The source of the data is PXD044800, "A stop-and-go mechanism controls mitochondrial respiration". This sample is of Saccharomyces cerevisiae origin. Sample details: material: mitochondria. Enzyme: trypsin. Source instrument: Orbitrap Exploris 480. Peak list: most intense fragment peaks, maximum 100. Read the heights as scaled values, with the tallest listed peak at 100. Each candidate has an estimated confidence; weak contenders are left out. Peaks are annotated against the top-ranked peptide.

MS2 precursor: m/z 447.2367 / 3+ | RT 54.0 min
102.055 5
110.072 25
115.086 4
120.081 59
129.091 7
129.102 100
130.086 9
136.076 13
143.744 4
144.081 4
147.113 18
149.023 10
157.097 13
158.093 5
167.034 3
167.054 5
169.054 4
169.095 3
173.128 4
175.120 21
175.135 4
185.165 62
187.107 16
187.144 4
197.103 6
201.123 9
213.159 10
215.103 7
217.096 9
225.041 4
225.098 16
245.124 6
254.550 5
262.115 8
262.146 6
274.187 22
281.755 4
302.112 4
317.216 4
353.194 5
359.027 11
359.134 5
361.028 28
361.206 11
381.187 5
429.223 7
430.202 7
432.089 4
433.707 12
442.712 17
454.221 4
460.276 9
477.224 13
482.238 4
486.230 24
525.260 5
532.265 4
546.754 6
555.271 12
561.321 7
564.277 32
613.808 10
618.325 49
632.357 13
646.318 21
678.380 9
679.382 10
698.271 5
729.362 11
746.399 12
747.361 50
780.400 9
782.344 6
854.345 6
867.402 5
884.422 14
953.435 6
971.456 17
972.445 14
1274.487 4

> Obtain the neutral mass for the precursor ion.
From (m/z − 1.00728) × 3 we get 1338.688 Da.

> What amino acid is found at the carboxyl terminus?
R = arginine.

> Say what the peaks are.
| m/z | ion |
|---|---|
| 185.17 | a2 |
| 747.36 | y6 |
| 564.28 | y10^2 |
| 110.07 | H immonium |
| 486.23 | y8^2 |
| 274.19 | y2 |
| 175.12 | y1 |
| 646.32 | y5 |
| 971.46 | y8 |
| 442.71 | y7^2 |
| 884.42 | y7 |
| 477.22 | y8-H2O^2 |
| 433.71 | y7-H2O^2 |
| 555.27 | y10-H2O^2 |
| 729.36 | y6-H2O |
| 213.16 | b2 |
| 613.81 | y11^2 |
| 953.44 | y8-H2O |
| 158.09 | y1-NH3 |
| 867.40 | y7-NH3 |
| 381.19 | int. GVSH |
| 102.06 | E immonium |
| 532.27 | y4 |

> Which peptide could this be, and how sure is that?
LVGVSHTNEEVR
Reliability: 99%